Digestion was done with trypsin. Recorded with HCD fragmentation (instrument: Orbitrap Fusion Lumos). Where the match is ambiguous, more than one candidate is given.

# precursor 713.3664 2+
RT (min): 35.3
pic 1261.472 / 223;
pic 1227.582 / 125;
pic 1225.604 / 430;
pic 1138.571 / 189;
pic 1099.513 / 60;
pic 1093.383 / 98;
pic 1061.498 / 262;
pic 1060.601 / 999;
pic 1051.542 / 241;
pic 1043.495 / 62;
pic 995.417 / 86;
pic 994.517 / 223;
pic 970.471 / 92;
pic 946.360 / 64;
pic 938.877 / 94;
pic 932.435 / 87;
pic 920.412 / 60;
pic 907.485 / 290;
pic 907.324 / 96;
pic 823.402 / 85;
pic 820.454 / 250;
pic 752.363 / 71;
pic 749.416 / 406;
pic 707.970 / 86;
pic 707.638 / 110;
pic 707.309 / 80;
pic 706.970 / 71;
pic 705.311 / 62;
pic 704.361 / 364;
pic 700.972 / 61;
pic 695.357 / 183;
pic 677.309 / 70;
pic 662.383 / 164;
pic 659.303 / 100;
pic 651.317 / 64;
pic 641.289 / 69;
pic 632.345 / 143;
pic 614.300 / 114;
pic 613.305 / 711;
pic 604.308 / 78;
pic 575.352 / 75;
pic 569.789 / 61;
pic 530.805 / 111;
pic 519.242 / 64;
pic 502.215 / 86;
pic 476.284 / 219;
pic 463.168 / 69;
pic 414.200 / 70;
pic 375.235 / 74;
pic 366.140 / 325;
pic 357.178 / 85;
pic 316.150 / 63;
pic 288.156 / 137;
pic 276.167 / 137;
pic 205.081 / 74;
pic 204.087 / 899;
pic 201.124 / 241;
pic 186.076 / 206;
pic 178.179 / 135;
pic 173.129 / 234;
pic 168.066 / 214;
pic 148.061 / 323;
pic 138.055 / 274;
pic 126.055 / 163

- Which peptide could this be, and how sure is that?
  SISSGSSASSVTVTR
Confidence in the match: 0.99

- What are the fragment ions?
  a2: 173.13
b2: 201.12
y2: 276.17
b3: 288.16
b4-H2O: 357.18
y3: 375.24
b5-H2O: 414.20
y4: 476.28
b6: 519.24
y12^2: 569.79
y5: 575.35
y13^2: 613.31
b8-H2O: 659.30
y6: 662.38
b8: 677.31
parent-H2O^2: 704.36
y7: 749.42
y8: 820.45
y9: 907.49
b11-H2O: 932.44
y10: 994.52
y11: 1051.54
y12: 1138.57
y13: 1225.60

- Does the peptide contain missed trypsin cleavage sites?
  The peptide contains none.

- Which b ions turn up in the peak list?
  b2, b3, b6 and b8.